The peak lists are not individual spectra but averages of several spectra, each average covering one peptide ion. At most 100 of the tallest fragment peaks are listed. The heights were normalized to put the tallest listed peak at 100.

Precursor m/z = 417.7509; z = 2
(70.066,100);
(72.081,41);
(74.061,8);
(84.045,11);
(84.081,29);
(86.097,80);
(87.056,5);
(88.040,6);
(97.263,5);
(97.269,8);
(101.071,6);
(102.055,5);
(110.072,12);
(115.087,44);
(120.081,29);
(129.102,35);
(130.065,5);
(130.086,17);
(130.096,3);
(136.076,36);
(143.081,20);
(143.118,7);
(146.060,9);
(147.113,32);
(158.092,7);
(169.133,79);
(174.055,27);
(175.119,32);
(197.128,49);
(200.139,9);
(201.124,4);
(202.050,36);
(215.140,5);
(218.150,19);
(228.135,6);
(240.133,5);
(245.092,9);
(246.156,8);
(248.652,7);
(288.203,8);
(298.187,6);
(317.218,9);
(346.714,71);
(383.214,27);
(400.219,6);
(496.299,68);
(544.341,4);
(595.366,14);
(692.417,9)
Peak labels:
* 70.066 = Imm-P
* 72.081 = Imm-V
* 86.097 = Imm-L/I
* 110.072 = Imm-H
* 115.087 = a2
* 143.081 = b2
* 158.092 = y1-NH3
* 169.133 = int. PV-CO
* 175.119 = y1
* 197.128 = int. PV
* 240.133 = b3
* 246.156 = y2
* 248.652 = y4²⁺
* 298.187 = y5²⁺
* 346.714 = y6²⁺
* 383.214 = y3
* 496.299 = y4
* 595.366 = y5
* 692.417 = y6
Best match: AAPVLHAR, 99%
Modified residues: none | Calculated monoisotopic mass: 833.4872 Da | Cleavages seen: 6 of 7 | Protein: Bifunctional aspartokinase/homoserine dehydrogenase 2 (metL, P00562) | Protein positions: 264-271 | Order not fixed by the main ion series: none

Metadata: The sample under study is from Escherichia coli. The method of fragmentation was HCD.